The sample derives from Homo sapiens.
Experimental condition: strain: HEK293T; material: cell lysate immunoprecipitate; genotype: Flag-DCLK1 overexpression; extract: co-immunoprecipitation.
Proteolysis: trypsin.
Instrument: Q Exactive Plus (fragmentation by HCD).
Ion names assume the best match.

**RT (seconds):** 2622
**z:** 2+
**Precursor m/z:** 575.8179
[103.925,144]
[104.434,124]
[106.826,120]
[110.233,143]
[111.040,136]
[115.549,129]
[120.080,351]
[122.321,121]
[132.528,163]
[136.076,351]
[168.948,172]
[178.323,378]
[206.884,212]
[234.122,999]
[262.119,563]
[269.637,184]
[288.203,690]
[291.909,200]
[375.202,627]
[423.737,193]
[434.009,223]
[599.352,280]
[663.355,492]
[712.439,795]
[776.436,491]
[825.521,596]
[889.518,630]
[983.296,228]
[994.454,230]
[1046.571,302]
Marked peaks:
- 288.203: y2+
- 663.355: y5+
- 776.436: y6+
- 889.518: y7+
- 262.119: b2+
- 375.202: b3+
- 599.352: y5-CH4SO+
- 712.439: y6-CH4SO+
- 825.521: y7-CH4SO+
- 234.122: a2+
- 120.080: immonium F
Top candidate: NFLLIM(ox)DIR
Chance of being right: 99%
Precursor mass error: -0.3 ppm
Intensity explained: 63%
Cleavages seen: 4 of 8
Protein match: Polyribonucleotide 5'-hydroxyl-kinase Clp1 (CLP1, Q92989)
Location: 412-420
Precursor neutral mass: 1149.621 Da
Order taken from the database: N1-F2, I5-D7, I8-R9